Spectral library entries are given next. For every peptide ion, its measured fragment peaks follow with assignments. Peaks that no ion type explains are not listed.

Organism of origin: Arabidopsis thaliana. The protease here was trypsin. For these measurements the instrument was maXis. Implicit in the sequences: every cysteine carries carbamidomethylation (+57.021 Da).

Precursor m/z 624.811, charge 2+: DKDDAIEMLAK
> 226.12 611 b2-H2O,
> 331.24 352 y3,
> 341.15 168 b3-H2O,
> 359.15 599 b3,
> 462.27 412 y4,
> 474.18 345 b4,
> 527.21 280 b5-H2O,
> 558.29 206 y10-H2O++,
> 567.30 210 y10++,
> 591.32 551 y5,
> 704.40 226 y6,
> 775.44 423 y7,
> 787.35 255 b7,
> 890.46 435 y8,
> 1005.49 999 y9
Probability: 99%

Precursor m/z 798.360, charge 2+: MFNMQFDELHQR
> 251.12 304 a2,
> 303.18 358 y2,
> 391.16 149 int(QFD),
> 393.16 602 b3,
> 423.21 161 y3-NH3,
> 440.23 557 y3,
> 553.33 181 y4,
> 652.25 185 b5,
> 659.31 219 y10++,
> 665.35 155 y5-NH3,
> 682.36 632 y5,
> 780.37 260 y6-NH3,
> 789.85 380 parent-NH3++,
> 944.46 999 y7,
> 1072.51 799 y8,
> 1203.55 411 y9,
> 1317.60 354 y10
Probability: 99%